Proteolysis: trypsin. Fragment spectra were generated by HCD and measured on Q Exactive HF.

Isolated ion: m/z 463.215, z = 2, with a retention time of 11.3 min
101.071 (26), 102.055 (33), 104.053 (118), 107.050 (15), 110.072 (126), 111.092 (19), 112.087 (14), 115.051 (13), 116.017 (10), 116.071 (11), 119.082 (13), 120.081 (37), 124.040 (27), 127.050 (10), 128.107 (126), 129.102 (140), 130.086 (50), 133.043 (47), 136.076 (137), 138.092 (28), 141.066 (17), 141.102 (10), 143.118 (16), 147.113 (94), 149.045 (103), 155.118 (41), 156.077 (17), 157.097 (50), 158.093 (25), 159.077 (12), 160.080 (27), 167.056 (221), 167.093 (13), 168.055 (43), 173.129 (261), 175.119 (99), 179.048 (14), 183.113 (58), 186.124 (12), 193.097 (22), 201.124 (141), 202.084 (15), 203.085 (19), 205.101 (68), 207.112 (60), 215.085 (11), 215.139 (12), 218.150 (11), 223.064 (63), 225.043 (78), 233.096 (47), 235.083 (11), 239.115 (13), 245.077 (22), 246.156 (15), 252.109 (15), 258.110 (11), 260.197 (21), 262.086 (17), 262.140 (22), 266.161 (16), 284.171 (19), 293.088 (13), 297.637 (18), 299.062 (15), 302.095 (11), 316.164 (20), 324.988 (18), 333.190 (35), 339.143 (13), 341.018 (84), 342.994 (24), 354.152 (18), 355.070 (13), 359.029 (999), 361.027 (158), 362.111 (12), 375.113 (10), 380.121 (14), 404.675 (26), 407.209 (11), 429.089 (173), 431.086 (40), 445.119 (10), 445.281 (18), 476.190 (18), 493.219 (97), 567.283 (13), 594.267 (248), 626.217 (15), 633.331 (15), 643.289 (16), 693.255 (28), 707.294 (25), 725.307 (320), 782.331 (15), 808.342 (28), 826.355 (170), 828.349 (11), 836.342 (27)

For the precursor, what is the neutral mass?
Using (m/z − 1.00728) × 2, the mass is 924.415 Da.

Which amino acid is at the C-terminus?
That is arginine (R).

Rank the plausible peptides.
{"VTMTC[+57.0215]SAR": "confident, 99%"}

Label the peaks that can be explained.
175.12 [y1], 246.16 [y2], 333.19 [y3], 493.22 [y4], 594.27 [y5], 297.64 [y5++], 725.31 [y6], 826.36 [y7], 201.12 [b2], 158.09 [y1-NH3], 316.16 [y3-NH3], 476.19 [y4-NH3], 707.29 [y6-H2O], 354.15 [y6-H2O++], 808.34 [y7-H2O], 404.68 [y7-H2O++], 183.11 [b2-H2O], 173.13 [a2], 104.05 [Imm-M], 112.09 [Imm-R-NH3], 133.04 [Imm-C(cam)]

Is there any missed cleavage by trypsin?
There are none.

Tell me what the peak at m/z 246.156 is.
That peak, m/z 246.156, is y2: the last 2 residues (AR), charge 1+.